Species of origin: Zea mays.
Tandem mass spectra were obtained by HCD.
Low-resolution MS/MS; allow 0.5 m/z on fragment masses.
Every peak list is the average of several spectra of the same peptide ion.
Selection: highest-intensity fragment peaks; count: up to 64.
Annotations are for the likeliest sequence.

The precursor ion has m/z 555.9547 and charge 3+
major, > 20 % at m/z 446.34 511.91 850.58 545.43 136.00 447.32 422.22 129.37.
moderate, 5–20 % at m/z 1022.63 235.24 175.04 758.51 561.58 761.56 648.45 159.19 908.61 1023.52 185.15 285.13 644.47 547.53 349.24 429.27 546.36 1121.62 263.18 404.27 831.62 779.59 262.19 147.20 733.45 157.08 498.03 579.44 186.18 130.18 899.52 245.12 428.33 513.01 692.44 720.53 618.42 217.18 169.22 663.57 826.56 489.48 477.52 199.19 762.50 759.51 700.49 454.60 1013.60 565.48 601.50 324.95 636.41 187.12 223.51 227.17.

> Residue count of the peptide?
Peptide length = 14 residues.

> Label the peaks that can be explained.
262.19 (y2), 349.24 (y3), 446.34 (y4), 545.43 (y5), 644.47 (y6), 758.51 (y7), 285.13 (b2), 422.22 (b3), 648.45 (b5), 324.95 (b5^2), 761.56 (b6), 908.61 (b7), 1022.63 (b8), 511.91 (b8^2), 1121.62 (b9), 561.58 (b9^2), 428.33 (y4-18), 429.27 (y4-17), 404.27 (b3-18), 175.04 (y1 or y3^2), 447.32 (y4 iso1), 546.36 (y5 iso1), 759.51 (y7 iso1), 762.50 (b6 iso1), 1023.52 (b8 iso1)

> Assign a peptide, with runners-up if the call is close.
FHHPELFNVVPSSR, 99%